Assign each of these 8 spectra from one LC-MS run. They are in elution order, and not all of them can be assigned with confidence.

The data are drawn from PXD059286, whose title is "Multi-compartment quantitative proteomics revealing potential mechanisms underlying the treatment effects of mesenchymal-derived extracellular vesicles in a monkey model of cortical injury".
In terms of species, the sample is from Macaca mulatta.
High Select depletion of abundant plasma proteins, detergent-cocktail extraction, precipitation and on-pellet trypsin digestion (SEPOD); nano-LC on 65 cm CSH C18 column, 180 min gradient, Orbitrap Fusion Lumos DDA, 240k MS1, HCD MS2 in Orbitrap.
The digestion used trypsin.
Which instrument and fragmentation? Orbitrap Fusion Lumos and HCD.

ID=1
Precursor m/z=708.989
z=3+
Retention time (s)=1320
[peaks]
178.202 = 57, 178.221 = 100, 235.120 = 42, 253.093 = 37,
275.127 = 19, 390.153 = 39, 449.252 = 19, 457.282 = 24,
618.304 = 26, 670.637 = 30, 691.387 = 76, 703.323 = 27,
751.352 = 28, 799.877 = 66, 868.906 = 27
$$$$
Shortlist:
- DHHHPHEPHEHGRPPPPD (prob. 0.90)
Ions assigned: 618.304: y11++, 751.352: y13++, 799.877: y14++, 253.093: b2, 390.153: b3

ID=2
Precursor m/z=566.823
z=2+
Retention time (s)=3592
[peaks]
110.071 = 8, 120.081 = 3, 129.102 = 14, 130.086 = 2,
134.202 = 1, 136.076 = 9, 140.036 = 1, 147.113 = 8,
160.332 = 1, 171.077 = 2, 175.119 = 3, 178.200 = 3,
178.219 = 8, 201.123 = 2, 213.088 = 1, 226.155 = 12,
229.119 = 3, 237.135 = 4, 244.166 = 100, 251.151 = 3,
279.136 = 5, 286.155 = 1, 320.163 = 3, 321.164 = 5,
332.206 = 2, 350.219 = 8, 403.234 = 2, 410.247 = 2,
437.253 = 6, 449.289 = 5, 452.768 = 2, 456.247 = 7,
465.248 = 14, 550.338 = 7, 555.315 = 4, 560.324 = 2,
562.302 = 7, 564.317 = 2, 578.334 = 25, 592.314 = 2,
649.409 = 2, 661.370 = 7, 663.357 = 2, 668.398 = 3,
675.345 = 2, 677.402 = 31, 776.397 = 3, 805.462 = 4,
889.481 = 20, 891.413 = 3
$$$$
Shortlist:
- IDVHLVPDPK (prob. 0.75)
- another sequence or form (prob. 0.25)
Ions assigned: 147.113: y1, 244.166: y2, 456.247: y4, 555.315: y5, 668.398: y6, 805.462: y7, 403.234: y7++, 452.768: y8++, 229.119: b2, 465.248: b4, 578.334: b5, 677.402: b6, 889.481: b8, 129.102: y1-H2O, 130.086: y1-NH3, 226.155: y2-H2O, 560.324: b5-H2O, 201.123: a2, 437.253: a4, 550.338: a5, 649.409: a6, 213.088: internal PD, 237.135: internal VH, 251.151: internal HL, 350.219: internal VHL, 449.289: internal VHLV, 110.071: immonium H

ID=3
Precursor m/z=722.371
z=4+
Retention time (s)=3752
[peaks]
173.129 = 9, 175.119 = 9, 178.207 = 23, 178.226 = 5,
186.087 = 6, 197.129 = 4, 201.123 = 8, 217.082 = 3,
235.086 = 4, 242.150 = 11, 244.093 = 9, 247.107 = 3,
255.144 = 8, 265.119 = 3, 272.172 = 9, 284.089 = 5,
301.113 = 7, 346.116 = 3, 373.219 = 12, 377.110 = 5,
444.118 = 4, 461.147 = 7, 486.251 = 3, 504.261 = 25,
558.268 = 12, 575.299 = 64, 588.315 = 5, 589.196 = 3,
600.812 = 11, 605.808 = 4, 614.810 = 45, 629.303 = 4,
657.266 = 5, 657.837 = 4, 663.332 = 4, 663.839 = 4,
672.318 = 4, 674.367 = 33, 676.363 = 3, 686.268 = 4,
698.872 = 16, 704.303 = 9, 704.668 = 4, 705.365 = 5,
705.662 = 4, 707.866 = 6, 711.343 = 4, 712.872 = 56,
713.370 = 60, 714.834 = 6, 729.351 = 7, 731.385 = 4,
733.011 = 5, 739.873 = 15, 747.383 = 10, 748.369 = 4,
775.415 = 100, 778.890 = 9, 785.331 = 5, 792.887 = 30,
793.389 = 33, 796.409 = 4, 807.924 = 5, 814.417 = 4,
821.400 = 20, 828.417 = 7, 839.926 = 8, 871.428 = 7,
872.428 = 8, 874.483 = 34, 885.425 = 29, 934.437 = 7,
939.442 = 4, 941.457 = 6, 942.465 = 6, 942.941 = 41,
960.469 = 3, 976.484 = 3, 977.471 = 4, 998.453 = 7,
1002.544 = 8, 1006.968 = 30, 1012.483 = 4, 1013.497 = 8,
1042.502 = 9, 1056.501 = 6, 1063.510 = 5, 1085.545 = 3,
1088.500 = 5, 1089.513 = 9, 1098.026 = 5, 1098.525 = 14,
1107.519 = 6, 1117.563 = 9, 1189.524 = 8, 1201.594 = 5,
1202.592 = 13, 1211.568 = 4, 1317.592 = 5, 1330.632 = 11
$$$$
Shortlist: none found

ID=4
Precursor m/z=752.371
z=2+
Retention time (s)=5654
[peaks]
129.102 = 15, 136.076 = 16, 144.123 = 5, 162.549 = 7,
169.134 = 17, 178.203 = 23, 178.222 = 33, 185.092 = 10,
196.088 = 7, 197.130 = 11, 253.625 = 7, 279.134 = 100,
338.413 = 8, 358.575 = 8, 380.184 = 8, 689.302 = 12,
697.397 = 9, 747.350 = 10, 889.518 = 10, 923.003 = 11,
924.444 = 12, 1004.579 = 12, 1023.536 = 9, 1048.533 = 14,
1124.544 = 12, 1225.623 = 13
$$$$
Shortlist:
- VPMMSLQHVTTPY (prob. 0.65)
- another sequence or form (prob. 0.35)
Ions assigned: 279.134: y2, 380.184: y3, 197.130: b2, 924.444: b8, 1124.544: b10, 1225.623: b11, 169.134: a2, 136.076: immonium Y

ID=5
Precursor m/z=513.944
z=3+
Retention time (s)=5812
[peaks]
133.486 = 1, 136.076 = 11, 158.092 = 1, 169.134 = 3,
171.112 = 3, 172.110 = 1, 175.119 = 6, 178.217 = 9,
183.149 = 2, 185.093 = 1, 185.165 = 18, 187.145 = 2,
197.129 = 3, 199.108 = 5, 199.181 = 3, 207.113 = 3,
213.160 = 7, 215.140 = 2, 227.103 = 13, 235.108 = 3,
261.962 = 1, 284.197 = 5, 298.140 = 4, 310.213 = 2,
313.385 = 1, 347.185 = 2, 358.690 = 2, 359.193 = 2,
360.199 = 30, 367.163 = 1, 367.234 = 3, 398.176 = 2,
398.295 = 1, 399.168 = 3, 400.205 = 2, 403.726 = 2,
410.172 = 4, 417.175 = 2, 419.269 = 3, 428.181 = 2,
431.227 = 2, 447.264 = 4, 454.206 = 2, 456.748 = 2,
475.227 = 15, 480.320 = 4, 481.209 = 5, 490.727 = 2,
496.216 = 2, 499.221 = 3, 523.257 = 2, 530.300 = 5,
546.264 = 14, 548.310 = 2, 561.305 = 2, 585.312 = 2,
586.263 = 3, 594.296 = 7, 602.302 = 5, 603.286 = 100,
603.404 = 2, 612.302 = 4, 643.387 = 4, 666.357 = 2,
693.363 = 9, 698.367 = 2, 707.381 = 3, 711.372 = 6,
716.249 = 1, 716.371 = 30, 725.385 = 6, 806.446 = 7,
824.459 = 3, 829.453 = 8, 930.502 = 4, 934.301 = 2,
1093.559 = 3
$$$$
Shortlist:
- LVAYYTLIGAN[Deamidated]GQR (prob. 0.99)
Ions assigned: 175.119: y1, 360.199: y3, 475.227: y4, 546.264: y5, 603.286: y6, 716.371: y7, 358.690: y7++, 829.453: y8, 930.502: y9, 1093.559: y10, 213.160: b2, 284.197: b3, 447.264: b4, 711.372: b6, 824.459: b7, 158.092: y1-NH3, 586.263: y6-NH3, 456.748: y9-H2O++, 693.363: b6-H2O, 806.446: b7-H2O, 185.165: a2, 419.269: a4, 171.112: internal VA, 187.145: internal TL-CO, 197.129: internal TL-H2O, 207.113: internal AY-CO, 215.140: internal TL, 235.108: internal AY, 410.172: internal YYT-H2O, 428.181: internal YYT, 499.221: internal AYYT, 136.076: immonium Y

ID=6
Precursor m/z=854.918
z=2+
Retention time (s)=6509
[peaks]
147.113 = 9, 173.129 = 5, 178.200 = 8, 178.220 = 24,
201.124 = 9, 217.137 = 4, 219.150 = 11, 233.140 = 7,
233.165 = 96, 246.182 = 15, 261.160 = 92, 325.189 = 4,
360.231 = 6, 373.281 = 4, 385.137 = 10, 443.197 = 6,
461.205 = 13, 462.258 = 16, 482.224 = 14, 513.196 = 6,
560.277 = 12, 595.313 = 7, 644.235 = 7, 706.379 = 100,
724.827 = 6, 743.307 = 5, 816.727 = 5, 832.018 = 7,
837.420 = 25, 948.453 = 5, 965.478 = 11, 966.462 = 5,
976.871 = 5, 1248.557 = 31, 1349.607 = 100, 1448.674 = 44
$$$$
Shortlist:
- LFVTN[Ammonia-loss]GEQMPFSEVK (prob. 0.65)
- another sequence or form (prob. 0.35)
Ions assigned: 147.113: y1, 246.182: y2, 462.258: y4, 706.379: y6, 837.420: y7, 965.478: y8, 1248.557: y11, 1349.607: y12, 1448.674: y13, 261.160: b2, 360.231: b3, 948.453: y8-NH3, 233.165: a2, 173.129: internal VT-CO, 201.124: internal VT, 385.137: internal TN[Ammonia-loss]GE, 461.205: internal PFSE, 560.277: internal PFSEV

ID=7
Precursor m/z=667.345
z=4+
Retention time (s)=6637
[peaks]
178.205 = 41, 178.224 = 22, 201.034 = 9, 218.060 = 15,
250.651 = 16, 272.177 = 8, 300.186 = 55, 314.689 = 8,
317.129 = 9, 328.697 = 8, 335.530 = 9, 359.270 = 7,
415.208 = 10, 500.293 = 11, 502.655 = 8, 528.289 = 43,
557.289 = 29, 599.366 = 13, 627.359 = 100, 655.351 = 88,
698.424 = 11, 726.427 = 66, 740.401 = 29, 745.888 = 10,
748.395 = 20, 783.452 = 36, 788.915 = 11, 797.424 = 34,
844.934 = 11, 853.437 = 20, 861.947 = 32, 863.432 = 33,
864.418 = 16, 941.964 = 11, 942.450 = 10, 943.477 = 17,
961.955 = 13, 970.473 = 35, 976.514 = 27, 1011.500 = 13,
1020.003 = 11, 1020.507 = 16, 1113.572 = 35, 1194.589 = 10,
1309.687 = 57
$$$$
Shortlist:
- GSRNIVVGC[Carbamidomethyl]ENGLPVHLDESIFRP at M+1 (prob. 0.99)
Ions assigned: 272.177: y2, 748.395: y6, 863.432: y7, 976.514: y8, 1113.572: y9, 557.289: y9++, 1309.687: y11, 655.351: y11++, 740.401: y13++, 797.424: y14++, 861.947: y15++, 941.964: y16++, 970.473: y17++, 1020.003: y18++, 415.208: b4, 528.289: b5, 627.359: b6, 726.427: b7, 783.452: b8, 943.477: b9, 788.915: y14-NH3++, 853.437: y15-NH3++, 961.955: y17-NH3++, 1011.500: y18-NH3++, 500.293: a5, 599.366: a6, 218.060: internal GC[Carbamidomethyl], 317.129: internal VGC[Carbamidomethyl], 1020.507: y18++ 13C

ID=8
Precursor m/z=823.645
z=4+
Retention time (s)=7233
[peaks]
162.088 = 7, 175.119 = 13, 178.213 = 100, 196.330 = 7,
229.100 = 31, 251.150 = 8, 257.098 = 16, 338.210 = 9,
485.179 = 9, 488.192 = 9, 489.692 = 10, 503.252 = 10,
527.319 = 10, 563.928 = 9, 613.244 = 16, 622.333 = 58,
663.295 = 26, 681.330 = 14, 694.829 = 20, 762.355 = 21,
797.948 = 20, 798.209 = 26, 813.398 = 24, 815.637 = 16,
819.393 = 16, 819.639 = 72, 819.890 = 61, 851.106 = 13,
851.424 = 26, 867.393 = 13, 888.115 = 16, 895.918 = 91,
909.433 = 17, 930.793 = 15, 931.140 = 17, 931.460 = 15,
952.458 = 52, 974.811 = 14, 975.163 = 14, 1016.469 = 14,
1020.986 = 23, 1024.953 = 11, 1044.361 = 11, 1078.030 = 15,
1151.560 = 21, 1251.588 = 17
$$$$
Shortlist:
- C[Pyro-carbamidomethyl]LNNQQLHFLHIGSC[Carbamidomethyl]QDGRQLEWGLER (prob. 0.40)
- another sequence or form (prob. 0.60)
Ions assigned: 175.119: y1, 622.333: y10++, 867.393: y14++, 895.918: y15++, 952.458: y16++, 1020.986: y17++, 813.398: y20+++, 851.106: y21+++, 257.098: b2, 485.179: b4, 613.244: b5, 1251.588: b10, 694.829: b11++, 1024.953: b17++, 229.100: a2, 819.393: prec-NH3++++, 251.150: internal LH